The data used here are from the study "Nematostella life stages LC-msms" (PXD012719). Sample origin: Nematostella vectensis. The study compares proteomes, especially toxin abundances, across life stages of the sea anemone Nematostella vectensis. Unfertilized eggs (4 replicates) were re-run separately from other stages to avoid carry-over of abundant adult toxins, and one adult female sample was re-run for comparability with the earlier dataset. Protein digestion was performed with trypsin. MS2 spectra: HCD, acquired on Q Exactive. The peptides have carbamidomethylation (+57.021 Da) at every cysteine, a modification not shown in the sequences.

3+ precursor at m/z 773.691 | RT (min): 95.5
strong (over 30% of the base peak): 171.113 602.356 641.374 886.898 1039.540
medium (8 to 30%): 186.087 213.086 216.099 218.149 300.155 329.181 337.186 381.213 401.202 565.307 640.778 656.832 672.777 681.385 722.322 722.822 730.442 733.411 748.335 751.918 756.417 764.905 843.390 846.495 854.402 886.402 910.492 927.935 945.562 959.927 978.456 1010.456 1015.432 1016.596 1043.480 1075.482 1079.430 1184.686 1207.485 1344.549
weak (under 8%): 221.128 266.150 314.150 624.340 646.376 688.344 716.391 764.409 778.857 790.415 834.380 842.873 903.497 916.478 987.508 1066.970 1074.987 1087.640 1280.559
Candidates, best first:
1. GLETFSQIVHQSEDGM[Oxidation]YYAK (confident)
Modified residues: oxidation on M16
Chemical formula: C102H151N25O35S
Explained intensity: 44%
Organism: Nematostella vectensis
Residues whose order the peaks leave open: G1-L2, S12-D14, G15-Y17, A19-K20
Ions assigned: 218.149 -> y2; 381.213 -> y3; 748.335 -> y6; 1079.430 -> y9; 1207.485 -> y10; 1344.549 -> y11; 672.777 -> y11++; 722.322 -> y12++; 778.857 -> y13++; 842.873 -> y14++; 886.402 -> y15++; 959.927 -> y16++; 1010.456 -> y17++; 1074.987 -> y18++; 171.113 -> b2; 300.155 -> b3; 401.202 -> b4; 1015.432 -> y9-CH4SO; 1280.559 -> y11-CH4SO; 640.778 -> y11-CH4SO++; 834.380 -> y14-NH3++; 854.402 -> y15-CH4SO++; 927.935 -> y16-CH4SO++; 978.456 -> y17-CH4SO++; 329.181 -> int(SQI); 722.822 -> y12++ M+1; 886.898 -> y15++ M+1; 1075.482 -> y18++ M+1